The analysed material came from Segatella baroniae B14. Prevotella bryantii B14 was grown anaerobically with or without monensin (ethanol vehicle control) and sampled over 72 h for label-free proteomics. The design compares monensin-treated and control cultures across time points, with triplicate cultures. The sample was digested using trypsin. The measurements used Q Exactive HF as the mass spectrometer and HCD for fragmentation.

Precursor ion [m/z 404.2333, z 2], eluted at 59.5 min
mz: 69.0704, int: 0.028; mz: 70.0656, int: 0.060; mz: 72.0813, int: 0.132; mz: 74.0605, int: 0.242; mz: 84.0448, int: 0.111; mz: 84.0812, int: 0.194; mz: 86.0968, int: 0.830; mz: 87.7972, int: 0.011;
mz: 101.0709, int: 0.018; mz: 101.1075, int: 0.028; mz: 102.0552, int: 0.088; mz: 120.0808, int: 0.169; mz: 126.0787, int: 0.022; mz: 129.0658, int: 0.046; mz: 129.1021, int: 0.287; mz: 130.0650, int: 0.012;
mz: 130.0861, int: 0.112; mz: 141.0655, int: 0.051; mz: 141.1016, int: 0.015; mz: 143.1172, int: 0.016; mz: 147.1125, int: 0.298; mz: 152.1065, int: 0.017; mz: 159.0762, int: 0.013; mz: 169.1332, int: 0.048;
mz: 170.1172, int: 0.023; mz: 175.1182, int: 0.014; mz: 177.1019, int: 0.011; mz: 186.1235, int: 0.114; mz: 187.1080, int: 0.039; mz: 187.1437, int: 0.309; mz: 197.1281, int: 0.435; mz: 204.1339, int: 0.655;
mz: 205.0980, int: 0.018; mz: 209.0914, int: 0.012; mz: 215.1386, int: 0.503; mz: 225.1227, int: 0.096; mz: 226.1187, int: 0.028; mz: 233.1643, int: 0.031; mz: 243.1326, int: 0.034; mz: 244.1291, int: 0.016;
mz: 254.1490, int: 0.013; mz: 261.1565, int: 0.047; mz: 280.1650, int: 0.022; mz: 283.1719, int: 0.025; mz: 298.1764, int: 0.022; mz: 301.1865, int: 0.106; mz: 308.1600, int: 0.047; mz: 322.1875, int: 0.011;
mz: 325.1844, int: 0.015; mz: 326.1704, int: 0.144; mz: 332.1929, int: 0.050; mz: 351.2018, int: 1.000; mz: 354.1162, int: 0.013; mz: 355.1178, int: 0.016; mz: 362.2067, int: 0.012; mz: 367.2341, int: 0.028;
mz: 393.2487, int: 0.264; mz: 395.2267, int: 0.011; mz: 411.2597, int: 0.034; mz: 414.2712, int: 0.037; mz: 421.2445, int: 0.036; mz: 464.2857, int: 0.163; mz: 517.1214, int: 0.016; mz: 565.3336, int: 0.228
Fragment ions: 147.11 y1 +K; 204.13 y2 +G; 351.20 y3 +F; 464.29 y4 +I; 565.33 y5 +T; 283.17 y5(2+); 243.13 b2 +EL; 129.10 y1-H2O; 130.09 y1-NH3; 186.12 y2-H2O; 187.11 y2-NH3; 225.12 b2-H2O; 326.17 b3-H2O; 102.06 a1; 215.14 a2; 395.23 precursor-H2O(2+); 177.10 int FG-CO; 205.10 int FG; 362.21 int TIF; 74.06 immonium T; 84.04 immonium E-H2O; 84.08 immonium K-NH3; 86.10 immonium L/I; 101.11 immonium K; 120.08 immonium F
Proposed peptide: ELTIFGK, 99%
Molecular formula: C38H62N8O11 | Explained intensity: 72% | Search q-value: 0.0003 | Measured neutral mass: 806.452 Da